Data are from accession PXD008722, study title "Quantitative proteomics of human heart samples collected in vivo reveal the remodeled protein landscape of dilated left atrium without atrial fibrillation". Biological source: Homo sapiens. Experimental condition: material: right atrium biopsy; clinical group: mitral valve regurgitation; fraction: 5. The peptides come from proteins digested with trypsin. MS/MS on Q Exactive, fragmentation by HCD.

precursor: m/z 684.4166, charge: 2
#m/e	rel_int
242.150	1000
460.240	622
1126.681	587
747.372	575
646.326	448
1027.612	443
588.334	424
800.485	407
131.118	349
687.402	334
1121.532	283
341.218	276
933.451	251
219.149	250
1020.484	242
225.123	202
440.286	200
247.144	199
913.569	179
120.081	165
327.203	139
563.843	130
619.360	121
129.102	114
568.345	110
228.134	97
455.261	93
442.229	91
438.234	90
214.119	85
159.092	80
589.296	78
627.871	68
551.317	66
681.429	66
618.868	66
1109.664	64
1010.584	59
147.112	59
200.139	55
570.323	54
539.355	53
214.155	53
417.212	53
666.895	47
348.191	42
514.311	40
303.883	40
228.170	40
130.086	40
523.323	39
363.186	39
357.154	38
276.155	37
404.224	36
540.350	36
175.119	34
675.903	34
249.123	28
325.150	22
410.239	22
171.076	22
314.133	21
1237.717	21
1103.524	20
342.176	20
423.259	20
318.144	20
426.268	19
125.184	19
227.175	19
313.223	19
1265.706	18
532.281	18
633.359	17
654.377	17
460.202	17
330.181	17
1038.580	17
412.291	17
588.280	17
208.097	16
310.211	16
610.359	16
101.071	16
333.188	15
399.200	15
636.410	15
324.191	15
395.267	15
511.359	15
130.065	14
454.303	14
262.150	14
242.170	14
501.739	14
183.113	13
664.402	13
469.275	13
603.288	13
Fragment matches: b2 (242.150) | y4 (460.240) | y10 (1126.681) | y9 (1027.612) | y5 (588.334) | y7 (800.485) | y6 (687.402) | b3 (341.218) | b2-NH3 (225.123) | VNLL internal (440.286) | y8 (913.569) | VNL internal (327.203) | y10 2+ (563.843) | y11-NH3 2+ (619.360) | y1-H2O (129.102) | b5 (568.345) | QV internal (228.134) | b4 (455.261) | y4-H2O (442.229) | b4-NH3 (438.234) | VN internal (214.119) | y11 2+ (627.871) | b5-NH3 (551.317) | b6 (681.429) | y11-H2O 2+ (618.868) | y10-NH3 (1109.664) | y9-NH3 (1010.584) | y1 (147.112) | QV-CO internal (200.139) | y5-H2O (570.323) | a2 (214.155) | y9 2+ (514.311) | VK internal (228.170) | y1-NH3 (130.086) | y3 (363.186) | y2 (276.155) | a5 (540.350) | precursor-NH3 2+ (675.903) | PSE internal (314.133) | y11-NH3 (1237.717) | QVN internal (342.176) | LL internal (227.175) | a3 (313.223) | imm Q (101.071) | b3-NH3 (324.191) | b6-NH3 (664.402)
Best match: LQVNLLVKPSEK (confidence 99%)
Modified residues: none
Molecular formula: C62H110N16O18
Explained intensity: 64%
Bonds covered: 11 of 11
From protein: Platelet glycoprotein 4 (CD36, P16671)
Protein positions: 387-398
Order not shown by the fragments: none
Probable second peptide in the scan: VFTSWTGGGAAASR (2+, m/z 684.34): y1 (175.119) | b2 (247.144) | y2 (262.150) | y3 (333.188) | b3 (348.191) | y4 (404.224) | y6 (532.281) | y8 (646.326) | y9 (747.372) | y10 (933.451) | y11 (1020.484) | y12 (1121.532)